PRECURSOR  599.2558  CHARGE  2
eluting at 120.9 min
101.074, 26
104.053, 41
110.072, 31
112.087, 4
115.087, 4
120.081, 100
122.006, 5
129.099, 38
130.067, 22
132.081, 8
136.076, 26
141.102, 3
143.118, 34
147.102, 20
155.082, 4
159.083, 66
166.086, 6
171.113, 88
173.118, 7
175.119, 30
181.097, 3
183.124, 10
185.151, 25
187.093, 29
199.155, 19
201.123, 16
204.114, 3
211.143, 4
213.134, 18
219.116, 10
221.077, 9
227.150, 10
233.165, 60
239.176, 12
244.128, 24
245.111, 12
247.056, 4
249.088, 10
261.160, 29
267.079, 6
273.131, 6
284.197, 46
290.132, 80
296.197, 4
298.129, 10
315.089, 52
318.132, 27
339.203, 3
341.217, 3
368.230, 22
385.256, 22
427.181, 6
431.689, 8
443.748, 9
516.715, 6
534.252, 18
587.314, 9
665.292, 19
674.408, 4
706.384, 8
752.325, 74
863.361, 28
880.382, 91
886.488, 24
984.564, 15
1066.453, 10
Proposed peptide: MWQSMC[Methylthio]PLR
ID confidence: confident
Molecular formula: C50H80N14O12S4 | Theoretical neutral mass: 1196.4963 Da | Matched intensity: 30% | Bond coverage: 7 of 8 | From protein: Activating signal cointegrator 1 complex subunit 3 (SNRNP200, A0A8V0Z655) | Protein's organism: Gallus gallus | Precursor neutral mass: 1196.497 Da
Labelled peaks: 104.053: imm M; 112.087: imm R-NH3; 175.119: y1; 290.132: a2; 368.230: y3-NH3; 385.256: y3; 431.689: y7-H2O²⁺; 534.252: y4; 665.292: y5; 752.325: y6; 863.361: y7-NH3; 880.382: y7; 1066.453: y8

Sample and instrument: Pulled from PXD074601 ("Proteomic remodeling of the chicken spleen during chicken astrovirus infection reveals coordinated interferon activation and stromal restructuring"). Sample from Gallus gallus. Experimental condition: strain: specific-pathogen-free White Leghorn; material: spleen; time: 4 days post-infection. The enzyme used for digestion was trypsin. Measured on Q Exactive.